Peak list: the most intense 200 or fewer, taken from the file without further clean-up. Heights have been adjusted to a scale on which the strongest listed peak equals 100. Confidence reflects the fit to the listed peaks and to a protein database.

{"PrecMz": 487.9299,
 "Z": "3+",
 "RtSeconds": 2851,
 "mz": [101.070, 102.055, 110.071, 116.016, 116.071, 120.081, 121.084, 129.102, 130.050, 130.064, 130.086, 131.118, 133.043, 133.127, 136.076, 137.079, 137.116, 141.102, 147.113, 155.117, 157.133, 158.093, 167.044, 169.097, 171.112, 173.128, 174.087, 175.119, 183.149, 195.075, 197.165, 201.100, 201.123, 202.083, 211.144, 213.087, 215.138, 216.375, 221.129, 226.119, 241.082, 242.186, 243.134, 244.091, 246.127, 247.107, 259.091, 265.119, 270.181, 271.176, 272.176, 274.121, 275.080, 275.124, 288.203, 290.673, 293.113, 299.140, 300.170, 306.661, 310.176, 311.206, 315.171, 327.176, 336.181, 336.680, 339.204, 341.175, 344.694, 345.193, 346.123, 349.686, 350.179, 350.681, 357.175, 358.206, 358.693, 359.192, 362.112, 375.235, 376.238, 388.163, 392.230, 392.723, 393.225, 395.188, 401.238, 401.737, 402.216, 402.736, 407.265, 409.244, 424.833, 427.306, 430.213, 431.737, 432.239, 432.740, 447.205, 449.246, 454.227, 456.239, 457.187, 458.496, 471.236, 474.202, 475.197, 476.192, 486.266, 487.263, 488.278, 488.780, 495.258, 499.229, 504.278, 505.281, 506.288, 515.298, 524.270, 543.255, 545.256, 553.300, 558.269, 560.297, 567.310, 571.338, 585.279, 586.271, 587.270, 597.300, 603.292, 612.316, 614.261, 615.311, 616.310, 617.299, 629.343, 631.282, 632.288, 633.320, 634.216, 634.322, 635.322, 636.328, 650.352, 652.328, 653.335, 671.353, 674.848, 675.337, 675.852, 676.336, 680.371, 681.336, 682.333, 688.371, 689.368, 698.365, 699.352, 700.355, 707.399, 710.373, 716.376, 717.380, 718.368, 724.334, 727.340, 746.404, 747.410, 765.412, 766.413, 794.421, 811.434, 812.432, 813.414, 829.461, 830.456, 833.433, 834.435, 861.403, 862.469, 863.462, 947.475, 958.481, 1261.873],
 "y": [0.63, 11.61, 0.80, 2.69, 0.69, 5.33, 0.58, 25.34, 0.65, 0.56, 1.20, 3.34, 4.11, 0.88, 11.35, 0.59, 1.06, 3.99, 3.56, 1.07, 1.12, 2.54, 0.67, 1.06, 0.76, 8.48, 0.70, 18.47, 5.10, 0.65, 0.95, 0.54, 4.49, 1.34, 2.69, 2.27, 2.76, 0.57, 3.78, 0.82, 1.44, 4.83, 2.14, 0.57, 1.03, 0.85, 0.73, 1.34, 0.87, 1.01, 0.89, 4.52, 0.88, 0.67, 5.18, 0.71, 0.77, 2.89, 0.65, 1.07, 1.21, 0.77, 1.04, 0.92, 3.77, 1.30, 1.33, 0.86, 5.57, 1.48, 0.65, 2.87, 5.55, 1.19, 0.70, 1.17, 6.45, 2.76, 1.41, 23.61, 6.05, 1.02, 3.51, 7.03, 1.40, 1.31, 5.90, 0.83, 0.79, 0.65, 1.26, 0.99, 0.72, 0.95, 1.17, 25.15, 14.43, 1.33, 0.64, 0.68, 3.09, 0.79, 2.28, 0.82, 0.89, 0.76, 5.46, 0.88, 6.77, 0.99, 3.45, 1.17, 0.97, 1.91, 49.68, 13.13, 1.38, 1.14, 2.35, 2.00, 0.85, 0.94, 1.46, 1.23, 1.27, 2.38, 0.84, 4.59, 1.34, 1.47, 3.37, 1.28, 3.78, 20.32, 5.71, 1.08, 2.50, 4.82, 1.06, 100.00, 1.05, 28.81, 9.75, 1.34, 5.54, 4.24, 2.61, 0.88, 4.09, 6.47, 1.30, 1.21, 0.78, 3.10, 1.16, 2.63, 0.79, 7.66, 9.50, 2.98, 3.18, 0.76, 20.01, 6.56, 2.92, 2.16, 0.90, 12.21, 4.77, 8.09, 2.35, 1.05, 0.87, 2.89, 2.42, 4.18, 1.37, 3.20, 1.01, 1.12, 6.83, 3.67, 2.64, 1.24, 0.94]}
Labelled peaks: 102.055 [Imm-E], 133.043 [Imm-C(cam)], 158.093 [y1-NH3], 173.128 [internal SL-CO], 174.087 [internal NS-CO], 175.119 [y1], 201.123 [internal SL], 202.083 [internal NS], 215.138 [internal LE-CO], 241.082 [internal EE-H2O], 242.186 [b2], 243.134 [internal LE], 246.127 [internal LC[Carbamidomethyl]-CO], 259.091 [internal EE], 271.176 [y2-NH3], 274.121 [internal LC[Carbamidomethyl]], 275.080 [internal C[Carbamidomethyl]N], 275.124 [internal LC[Carbamidomethyl] 13C], 288.203 [y2], 306.661 [b5-NH3(2+)], 346.123 [internal EES], 349.686 [b6-H2O(2+)], 350.179 [b6-NH3(2+)], 350.681 [b6-NH3(2+) 13C], 358.206 [y3-NH3], 358.693 [b6(2+)], 359.192 [b6(2+) 13C], 362.112 [internal C[Carbamidomethyl]NS], 375.235 [y3], 376.238 [y3 13C], 388.163 [internal LC[Carbamidomethyl]N], 402.216 [internal KLC[Carbamidomethyl]], 471.236 [b8-NH3(2+)], 475.197 [internal LC[Carbamidomethyl]NS], 486.266 [y4-H2O], 504.278 [y4], 505.281 [y4 13C], 506.288 [y4 13C2], 515.298 [b4], 545.256 [y9-H2O(2+)], 612.316 [b5-NH3], 615.311 [y5-H2O], 616.310 [y5-H2O 13C], 629.343 [b5], 633.320 [y5], 634.322 [y5 13C], 635.322 [y5 13C2], 636.328 [y5 13C3], 674.848 [y11(2+)], 698.365 [b6-H2O], 699.352 [b6-NH3], 700.355 [b6-NH3 13C], 716.376 [b6], 717.380 [b6 13C], 746.404 [y6], 747.410 [y6 13C], 812.432 [b7-NH3], 829.461 [b7], 833.433 [y7], 834.435 [y7 13C], 947.475 [y8]
Sequences that fit:
1. IKLC[Carbamidomethyl]NSLEESIR [99%]
PTMs: carbamidomethylation on C4; Chemical formula: C61H108N18O21S; Mass error: +1.5 ppm; Share of listed intensity explained: 60%; Source protein: Regulator of nonsense transcripts 2 (UPF2, Q9HAU5); Species: Homo sapiens

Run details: The biological material was derived from Homo sapiens. Recorded for this sample: extract: whole proteome; method: triplex SILAC (light/medium/heavy), basic reversed-phase fractionation, Q Exactive; silac mix: light DMSO, medium lenalidomide 1 uM, heavy lenalidomide 10 uM; fraction: 05. enzyme=trypsin. Peptide fragmentation: HCD.